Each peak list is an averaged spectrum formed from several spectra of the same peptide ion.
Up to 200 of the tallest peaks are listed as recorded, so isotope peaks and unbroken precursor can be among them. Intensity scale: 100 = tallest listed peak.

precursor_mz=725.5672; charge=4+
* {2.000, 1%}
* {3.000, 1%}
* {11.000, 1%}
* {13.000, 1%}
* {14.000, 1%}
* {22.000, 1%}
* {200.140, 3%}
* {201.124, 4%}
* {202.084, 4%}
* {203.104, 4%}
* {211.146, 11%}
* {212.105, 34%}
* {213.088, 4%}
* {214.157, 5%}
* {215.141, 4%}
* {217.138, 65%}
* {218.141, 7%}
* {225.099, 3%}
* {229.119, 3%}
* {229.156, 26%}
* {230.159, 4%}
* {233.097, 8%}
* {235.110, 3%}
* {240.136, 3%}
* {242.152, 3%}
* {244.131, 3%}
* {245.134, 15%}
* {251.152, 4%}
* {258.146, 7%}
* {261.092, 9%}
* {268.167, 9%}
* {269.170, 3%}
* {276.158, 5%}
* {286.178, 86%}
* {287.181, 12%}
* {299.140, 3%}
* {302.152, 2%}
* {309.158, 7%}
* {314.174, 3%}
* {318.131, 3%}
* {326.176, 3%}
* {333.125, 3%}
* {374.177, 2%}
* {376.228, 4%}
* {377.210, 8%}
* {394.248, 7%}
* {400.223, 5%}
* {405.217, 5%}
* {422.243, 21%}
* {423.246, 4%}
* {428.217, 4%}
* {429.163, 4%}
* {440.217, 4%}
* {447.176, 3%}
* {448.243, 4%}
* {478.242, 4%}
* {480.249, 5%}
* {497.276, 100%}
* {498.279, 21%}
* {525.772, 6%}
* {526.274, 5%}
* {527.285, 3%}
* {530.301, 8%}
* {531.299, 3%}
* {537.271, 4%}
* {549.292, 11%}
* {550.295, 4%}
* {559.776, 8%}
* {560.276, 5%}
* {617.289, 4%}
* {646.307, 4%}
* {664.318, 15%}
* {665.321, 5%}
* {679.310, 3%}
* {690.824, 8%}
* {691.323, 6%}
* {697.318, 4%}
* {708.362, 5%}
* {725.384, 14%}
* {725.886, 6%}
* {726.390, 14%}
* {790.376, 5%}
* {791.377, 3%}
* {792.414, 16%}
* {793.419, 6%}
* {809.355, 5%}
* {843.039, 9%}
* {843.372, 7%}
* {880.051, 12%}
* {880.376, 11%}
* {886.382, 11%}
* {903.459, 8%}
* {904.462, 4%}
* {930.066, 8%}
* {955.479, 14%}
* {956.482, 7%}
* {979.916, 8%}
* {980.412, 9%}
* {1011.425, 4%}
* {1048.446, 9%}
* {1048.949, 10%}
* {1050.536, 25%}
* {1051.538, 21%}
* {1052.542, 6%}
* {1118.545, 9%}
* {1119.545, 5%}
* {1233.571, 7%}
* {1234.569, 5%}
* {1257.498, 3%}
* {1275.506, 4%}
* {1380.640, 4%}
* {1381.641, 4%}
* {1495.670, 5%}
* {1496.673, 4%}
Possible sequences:
1) IMETTDLHSNMMDFDYYKDTATEK [almost certain, 99%]
PTMs: none
Monoisotopic mass: 2898.2398 Da
Protein match: 2',3'-cyclic-nucleotide 2'-phosphodiesterase/3'-nucleotidase (cpdB, P08331)
Species: Escherichia coli
Order not fixed by the main ion series: I1-M2, T4-L7, S9-M12, E23-K24
Labelled peaks: a2 = 217.138, y7 = 792.414, y6 = 664.318, b2 = 245.134, y8 = 955.479, y5 = 549.292, y17 2+ isotope = 1048.949, y16 2+ isotope = 980.412, y9 = 1118.545, y17 2+ = 1048.446, y9 2+ = 559.776, y16 2+ = 979.916, y3 = 377.210, y11 2+ = 690.824, y10 = 1233.571, y8 isotope = 956.482, a2 isotope = 218.141, y2-H2O = 258.146, y11 2+ isotope = 691.323, y7 isotope = 793.419, y9 2+ isotope = 560.276, y9 isotope = 1119.545, y10 isotope = 1234.569, y12 = 1495.670, y6 isotope = 665.321, y2 = 276.158, y11 = 1380.640, y6-H2O = 646.307, y12 isotope = 1496.673, y8 2+ = 478.242, y11 isotope = 1381.641, y5 isotope = 550.295, y10 2+ = 617.289, y4 = 448.243, internal-TTD = 318.131, internal-SNM = 333.125, internal-ETTD = 447.176, b3 = 374.177

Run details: The specimen is from Escherichia coli. Note that fragmentation was by HCD.